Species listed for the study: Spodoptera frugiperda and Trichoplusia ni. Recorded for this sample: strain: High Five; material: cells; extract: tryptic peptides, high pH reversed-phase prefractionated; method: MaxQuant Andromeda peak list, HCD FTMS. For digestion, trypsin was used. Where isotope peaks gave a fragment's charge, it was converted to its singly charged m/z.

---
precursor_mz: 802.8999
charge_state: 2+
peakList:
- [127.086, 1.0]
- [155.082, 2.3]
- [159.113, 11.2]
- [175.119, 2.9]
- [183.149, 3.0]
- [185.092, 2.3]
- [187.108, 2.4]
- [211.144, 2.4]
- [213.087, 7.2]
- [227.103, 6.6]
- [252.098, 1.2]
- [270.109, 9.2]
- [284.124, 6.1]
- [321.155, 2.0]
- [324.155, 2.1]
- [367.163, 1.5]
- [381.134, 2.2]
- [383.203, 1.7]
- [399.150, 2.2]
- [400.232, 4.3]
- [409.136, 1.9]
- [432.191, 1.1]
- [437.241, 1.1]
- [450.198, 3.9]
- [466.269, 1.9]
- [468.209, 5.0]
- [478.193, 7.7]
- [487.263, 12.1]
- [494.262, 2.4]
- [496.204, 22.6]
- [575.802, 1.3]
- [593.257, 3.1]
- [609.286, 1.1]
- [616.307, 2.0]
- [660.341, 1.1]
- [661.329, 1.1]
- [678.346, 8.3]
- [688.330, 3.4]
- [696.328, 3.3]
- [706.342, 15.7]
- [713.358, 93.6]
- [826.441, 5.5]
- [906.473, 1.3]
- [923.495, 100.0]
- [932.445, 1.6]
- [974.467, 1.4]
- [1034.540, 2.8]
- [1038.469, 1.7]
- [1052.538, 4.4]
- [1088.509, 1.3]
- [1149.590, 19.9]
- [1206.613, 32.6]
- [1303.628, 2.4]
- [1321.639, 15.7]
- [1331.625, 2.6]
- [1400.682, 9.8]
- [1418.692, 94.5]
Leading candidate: SVPDGPEPIPESPQR 99%
PTMs: none | Elemental formula: C69H109N19O25 | Mass error: +0.7 ppm | Bond coverage: 12 of 14 | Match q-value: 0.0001 | Measured neutral mass: 1603.785 Da
Fragment annotation:
mz,ion
127.086,int GP-CO
155.082,int GP
159.113,a2
175.119,y1
183.149,int PI-CO
185.092,int SP
187.108,b2
211.144,int PI
213.087,int PD
227.103,int PE
270.109,int PDG
284.124,int GPE
324.155,int PEP
367.163,int PDGP
383.203,y3-NH3
399.150,int DGPE
400.232,y3
437.241,int PEPI
487.263,y4
496.204,int PDGPE
593.257,int PDGPEP
616.307,y5
661.329,y12(2+)
696.328,y6-NH3
713.358,y6
826.441,y7
906.473,y8-NH3
923.495,y8
1052.538,y9
1149.590,y10
1206.613,y11
1303.628,y12-H2O
1321.639,y12
1400.682,y13-H2O
1418.692,y13